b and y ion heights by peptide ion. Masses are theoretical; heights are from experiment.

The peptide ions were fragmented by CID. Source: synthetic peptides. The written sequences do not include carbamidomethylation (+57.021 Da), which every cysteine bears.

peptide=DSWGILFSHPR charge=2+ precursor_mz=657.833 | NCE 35
  756.415: 100% "y6"
  643.331: 63% "y5"
  496.263: 40% "y4"
  926.521: 35% "y8"
  556.804: 34% "y9 2+"
  446.167: 24% "b4"
  409.231: 23% "y3"
  272.172: 23% "y2"
  600.320: 21% "y10 2+"
  869.499: 14% "y7"
  559.251: 13% "b5"
  1043.495: 13% "b9"
  463.764: 9% "y8 2+"
  819.404: 6% "b7"
  906.436: 6% "b8"
  672.335: 5% "b6"
  522.251: 3% "b9 2+"
  435.253: 2% "y7 2+"
  378.711: 2% "y6 2+"
  389.146: 2% "b3"
  1112.600: 2% "y9"
  1140.547: 1% "b10"
  322.169: 1% "y5 2+"
  203.066: 1% "b2"
  1199.632: 1% "y10"

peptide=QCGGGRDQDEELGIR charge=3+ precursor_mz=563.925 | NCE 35
  701.339: 100% "y13 2+"
  701.786: 100% "b13 2+"
  345.224: 45% "y3"
  458.309: 42% "y4"
  552.212: 39% "b10 2+"
  587.351: 31% "y5"
  672.829: 19% "y12 2+"
  673.276: 19% "b12 2+"
  716.394: 18% "y6"
  644.318: 16% "y11 2+"
  346.118: 11% "b3"
  831.421: 10% "y7"
  480.243: 9% "y8 2+"
  781.355: 7% "y14 2+"
  175.119: 5% "y1"
  615.807: 5% "y10 2+"
  487.691: 5% "b9 2+"
  537.757: 4% "y9 2+"
  366.148: 4% "b7 2+"
  616.262: 4% "b6"
  616.733: 4% "b11 2+"
  289.096: 4% "b2"
  288.203: 4% "y2"
  416.214: 3% "y7 2+"
  959.479: 3% "y8"
  731.289: 2% "b7"
  229.658: 2% "y4 2+"
  460.161: 2% "b5"
  758.328: 2% "b14 2+"
  308.635: 1% "b6 2+"
  1074.506: 1% "y9"
  403.139: 1% "b4"
  859.348: 1% "b8"
  294.179: 1% "y5 2+"
  173.116: 1% "y3 2+"
  1103.417: 1% "b10"
  974.374: 1% "b9"

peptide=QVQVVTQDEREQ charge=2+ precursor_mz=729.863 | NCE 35
  905.396: 100% "y7"
  1004.464: 44% "y8"
  676.290: 29% "y5"
  804.348: 23% "y6"
  561.263: 21% "y4"
  554.330: 21% "b5"
  432.220: 19% "y3"
  656.828: 18% "b11 2+"
  1231.591: 15% "y10"
  1103.533: 15% "y9"
  455.261: 14% "b4"
  616.299: 11% "y10 2+"
  356.193: 10% "b3"
  1183.607: 9% "b10"
  1027.505: 7% "b9"
  1312.649: 6% "b11"
  783.436: 6% "b7"
  898.463: 5% "b8"
  655.377: 5% "b6"
  228.134: 4% "b2"
  592.307: 3% "b10 2+"
  453.202: 3% "y7 2+"
  276.119: 2% "y2"
  552.270: 1% "y9 2+"
  1330.660: 1% "y11"

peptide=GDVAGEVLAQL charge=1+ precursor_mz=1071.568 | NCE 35
  940.473: 100% "b10"
  812.415: 85% "b9"
  741.378: 38% "b8"
  628.294: 21% "b7"
  529.225: 4% "b6"
  729.414: 3% "y7"
  800.451: 3% "y8"
  543.350: 3% "y5"
  899.520: 1% "y9"
  444.282: 1% "y4"
  672.393: 1% "y6"
  400.183: 1% "b5"

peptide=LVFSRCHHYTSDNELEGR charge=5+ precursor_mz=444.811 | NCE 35
  582.927: 100% "b14 3+"
  361.183: 39% "y3"
  539.895: 17% "y13 3+"
  539.912: 17% "b13 3+"
  474.267: 8% "y4"
  232.140: 7% "y2"
  237.637: 3% "y4 2+"
  873.886: 3% "b14 2+"
  620.621: 2% "b15 3+"
  620.940: 2% "y15 3+"
  752.344: 2% "b12 2+"
  501.898: 2% "b12 3+"
  213.160: 2% "b2"
  809.339: 2% "y13 2+"
  809.365: 2% "b13 2+"
  400.863: 1% "b9 3+"
  450.729: 1% "b7 2+"
  359.180: 1% "y6 2+"
  603.310: 1% "y5"
  603.361: 1% "b5"
  175.119: 1% "y1"
  181.095: 1% "y3 2+"
  463.556: 1% "b11 3+"
  660.794: 1% "y11 2+"
  382.200: 1% "b6 2+"
  434.545: 1% "b10 3+"
  447.260: 1% "b4"
  460.209: 1% "y8 2+"
  591.929: 1% "y14 3+"
  302.158: 1% "y5 2+"
  302.184: 1% "b5 2+"
  919.412: 1% "y8"
  486.552: 1% "y12 3+"
  300.822: 1% "b7 3+"
  694.830: 1% "b11 2+"
  832.380: 1% "y7"

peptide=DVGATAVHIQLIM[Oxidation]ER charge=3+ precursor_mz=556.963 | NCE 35
  727.893: 100% "y13 2+"
  663.864: 13% "y11 2+"
  215.103: 8% "b2"
  577.821: 5% "y9 2+"
  699.382: 5% "y12 2+"
  613.340: 3% "y10 2+"
  343.161: 3% "b4"
  272.124: 2% "b3"
  614.314: 1% "b7"
  444.209: 1% "b5"
  515.246: 1% "b6"
  677.365: 1% "y5"
  496.762: 1% "b10 2+"
  751.373: 1% "b8"
  459.758: 1% "y7 2+"
  564.281: 1% "y4"
  451.197: 1% "y3"
  747.885: 1% "b14 2+"
  339.186: 1% "y5 2+"
  805.424: 1% "y6"
  403.215: 1% "y6 2+"
  864.457: 1% "b9"
  553.304: 1% "b11 2+"
  226.102: 1% "y3 2+"
  777.427: 1% "y14 2+"
  175.119: 1% "y1"
  282.644: 1% "y4 2+"
  1105.600: 1% "b11"
  304.162: 1% "y2"
  376.190: 1% "b8 2+"
  992.516: 1% "b10"

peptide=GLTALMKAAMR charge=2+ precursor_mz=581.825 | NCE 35
  707.369: 100% "y6"
  496.773: 83% "y9 2+"
  448.234: 55% "y4"
  820.453: 48% "y7"
  576.329: 46% "y5"
  891.490: 22% "y8"
  446.249: 20% "y8 2+"
  272.160: 18% "b3"
  456.282: 18% "b5"
  377.197: 17% "y3"
  992.538: 13% "y9"
  410.730: 12% "y7 2+"
  343.198: 11% "b4"
  786.454: 9% "b8"
  553.315: 9% "y10 2+"
  354.188: 6% "y6 2+"
  587.322: 5% "b6"
  988.532: 5% "b10"
  175.119: 5% "y1"
  857.491: 5% "b9"
  306.159: 5% "y2"
  494.770: 5% "b10 2+"
  429.249: 4% "b9 2+"
  288.668: 2% "y5 2+"
  715.417: 2% "b7"
  171.113: 1% "b2"
  358.212: 1% "b7 2+"

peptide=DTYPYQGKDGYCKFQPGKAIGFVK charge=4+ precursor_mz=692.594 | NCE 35
  851.098: 100% "y22 3+"
  567.304: 51% "y15 3+"
  764.393: 29% "y20 3+"
  667.352: 20% "y18 3+"
  634.392: 17% "y6"
  916.561: 9% "y9"
  710.038: 8% "y19 3+"
  1068.463: 7% "b9"
  740.411: 7% "y13 2+"
  640.261: 6% "b5"
  907.967: 6% "y16 2+"
  458.784: 5% "y9 2+"
  660.395: 5% "y12 2+"
  1000.525: 4% "y18 2+"
  596.348: 4% "y11 2+"
  850.453: 4% "y15 2+"
  926.404: 4% "b15 2+"
  563.246: 3% "b10 2+"
  563.355: 3% "y5"
  217.082: 3% "b2"
  821.942: 2% "y14 2+"
  493.943: 2% "y13 3+"
  450.271: 2% "y4"
  1064.554: 2% "y19 2+"
  522.814: 2% "y10 2+"
  1044.620: 2% "y10"
  605.647: 2% "y16 3+"
  819.509: 2% "y8"
  762.487: 2% "y7"
  644.778: 2% "b11 2+"
  874.421: 2% "b23 3+"
  1067.489: 1% "b18 2+"
  768.320: 1% "b6"
  575.252: 1% "b14 3+"
  841.398: 1% "b22 3+"
  380.145: 1% "b3"
  317.700: 1% "y6 2+"
  825.341: 1% "b7"
  477.198: 1% "b4"
  477.222: 1% "b8 2+"
  1191.688: 1% "y11"
  711.995: 1% "b18 3+"
  1003.441: 1% "b17 2+"
  724.793: 1% "b12 2+"
  548.297: 1% "y14 3+"
  773.369: 1% "b20 3+"
  1125.485: 1% "b10"
  381.747: 1% "y7 2+"
  953.436: 1% "b8"
  393.250: 1% "y3"
  1288.548: 1% "b11"
  1146.086: 1% "y20 2+"
  972.014: 1% "y17 2+"
  884.781: 1% "y23 3+"
  862.375: 1% "b14 2+"
  348.878: 1% "y10 3+"
  1103.007: 1% "b19 2+"
  246.181: 1% "y2"
  526.229: 1% "b13 3+"
  440.599: 1% "y12 3+"
  1194.612: 1% "y21 2+"
  410.258: 1% "y8 2+"
  397.901: 1% "y11 3+"
  1448.579: 1% "b12"
  1159.549: 1% "b20 2+"
  1311.128: 1% "b23 2+"

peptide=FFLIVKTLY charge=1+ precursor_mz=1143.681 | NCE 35
  962.607: 100% "b8"
  849.523: 40% "b7"
  849.544: 40% "y7"
  620.381: 15% "b5"
  736.460: 13% "y6"
  521.312: 10% "b4"
  748.476: 9% "b6"
  408.228: 8% "b3"
  524.308: 7% "y4"
  623.376: 5% "y5"
  996.613: 1% "y8"